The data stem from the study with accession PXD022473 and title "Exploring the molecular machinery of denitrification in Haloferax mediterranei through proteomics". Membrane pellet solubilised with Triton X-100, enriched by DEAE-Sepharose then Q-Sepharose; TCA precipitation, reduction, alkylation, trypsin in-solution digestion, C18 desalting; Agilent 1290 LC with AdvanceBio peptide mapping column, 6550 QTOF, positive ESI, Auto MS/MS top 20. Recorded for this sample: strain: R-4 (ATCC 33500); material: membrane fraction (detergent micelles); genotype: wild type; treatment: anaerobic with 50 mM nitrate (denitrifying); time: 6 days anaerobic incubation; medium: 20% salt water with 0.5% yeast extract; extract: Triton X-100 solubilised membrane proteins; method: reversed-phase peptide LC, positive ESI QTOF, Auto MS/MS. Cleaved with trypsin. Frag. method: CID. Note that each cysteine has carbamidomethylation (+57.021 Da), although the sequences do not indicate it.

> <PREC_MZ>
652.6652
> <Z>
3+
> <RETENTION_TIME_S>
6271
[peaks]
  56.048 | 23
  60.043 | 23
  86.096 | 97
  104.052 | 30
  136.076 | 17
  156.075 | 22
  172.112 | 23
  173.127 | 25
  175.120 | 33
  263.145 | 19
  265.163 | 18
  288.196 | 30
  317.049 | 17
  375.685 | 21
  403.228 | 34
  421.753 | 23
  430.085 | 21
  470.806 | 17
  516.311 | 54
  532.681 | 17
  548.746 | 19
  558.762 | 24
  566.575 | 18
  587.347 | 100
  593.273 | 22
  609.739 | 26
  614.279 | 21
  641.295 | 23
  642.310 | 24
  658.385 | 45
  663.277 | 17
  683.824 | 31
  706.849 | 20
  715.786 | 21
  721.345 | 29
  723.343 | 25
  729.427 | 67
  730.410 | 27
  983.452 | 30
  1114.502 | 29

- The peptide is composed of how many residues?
  Its length is 18 residues.

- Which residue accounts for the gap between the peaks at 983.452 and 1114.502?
  Observed difference: 131.050. Matching residue: methionine (M). Residue mass: 131.040.

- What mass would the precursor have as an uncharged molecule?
  That works out to 1954.974 Da: (m/z − 1.00728) × 3.

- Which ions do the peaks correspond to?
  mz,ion
60.043,imm. S
86.096,imm. L/I
104.052,imm. M
136.076,imm. Y
175.120,y1
403.228,y3
421.753,y8++
516.311,y4
548.746,b10-H2O++
587.347,y5
641.295,b12-NH3++
658.385,y6
723.343,b7
729.427,y7
983.452,b9
1114.502,b10

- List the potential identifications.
  AQADHSLPYMLAAALIDR
How sure: 0.90

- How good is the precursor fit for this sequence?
  By calculation the m/z is 652.6718, which means an error of -10.1 ppm.